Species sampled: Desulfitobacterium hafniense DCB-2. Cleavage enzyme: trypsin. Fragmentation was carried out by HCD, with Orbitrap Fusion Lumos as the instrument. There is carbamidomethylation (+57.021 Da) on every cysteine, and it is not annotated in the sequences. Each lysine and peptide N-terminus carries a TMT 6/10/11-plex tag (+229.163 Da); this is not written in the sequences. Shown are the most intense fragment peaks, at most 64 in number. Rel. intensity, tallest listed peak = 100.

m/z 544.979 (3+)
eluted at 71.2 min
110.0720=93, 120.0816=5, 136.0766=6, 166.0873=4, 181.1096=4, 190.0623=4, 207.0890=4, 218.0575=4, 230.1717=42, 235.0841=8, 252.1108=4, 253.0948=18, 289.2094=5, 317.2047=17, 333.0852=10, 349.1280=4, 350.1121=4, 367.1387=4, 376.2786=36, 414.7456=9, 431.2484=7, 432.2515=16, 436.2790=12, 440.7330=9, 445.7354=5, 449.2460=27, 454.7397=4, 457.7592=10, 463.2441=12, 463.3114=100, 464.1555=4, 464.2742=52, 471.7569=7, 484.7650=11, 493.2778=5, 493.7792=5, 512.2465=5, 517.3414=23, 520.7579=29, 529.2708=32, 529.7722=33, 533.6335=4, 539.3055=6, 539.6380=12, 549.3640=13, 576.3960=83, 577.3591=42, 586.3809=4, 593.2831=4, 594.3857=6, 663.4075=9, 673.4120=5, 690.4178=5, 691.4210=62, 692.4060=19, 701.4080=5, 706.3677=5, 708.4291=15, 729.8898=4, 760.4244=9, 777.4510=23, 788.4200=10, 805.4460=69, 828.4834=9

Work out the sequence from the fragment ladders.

For the precursor at m/z 544.979 in charge state 3+, the neutral mass is 1631.915 Da.

y ladder from the C-terminus, baseline water + proton = 19.018:
y1 376.2786: +357.2608 = K(+229.16)
y2 463.3114: +87.0328 = S
y3 576.3960: +113.0846 = L/I
y4 691.4210: +115.0250 = D
y5 828.4834: +137.0624 = H
Beyond the last y ion, up to the whole peptide (MH+): 804.44 = an unresolved gap

b-ion ladder, read starting at the N-terminus, from a single proton (1.007):
b1 317.2047: +316.1974 = S with the terminal +229.16
b2 464.2742: +147.0695 = F
b3 577.3591: +113.0849 = L/I
b5 805.4460: +228.0869 = maybe M + P, or N + N; order not shown

Combined: SFL<gap 228.0869>HDLSK. These steps give only the mass of each gap. Read L as L or I.

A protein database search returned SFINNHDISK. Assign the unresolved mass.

NN accounts for the 228.0869 gap (calc. 228.086).
Calculated mass 1631.904 Da; observed 1631.915 Da.

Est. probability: 0.99
Assignments:
mz,ion
463.3114,y2+
110.0720,immonium H
576.3960,y3+
805.4460,b5+
691.4210,y4+
464.2742,b2+
230.1717,cleaved tag
577.3591,b3+
376.2786,y1+
529.7722,b7++ M+1
529.2708,b7++
520.7579,b7-NH3++
777.4510,a5+
253.0948,int. HD
317.2047,b1+
549.3640,a3+
463.2441,b6-NH3++
436.2790,a2+
788.4200,b5-NH3+
828.4834,y5+
414.7456,y5++
471.7569,b6++
539.3055,precursor-NH3+++
120.0816,immonium F
289.2094,a1+
673.4120,y4-H2O+
252.1108,int. NH
367.1387,int. NHD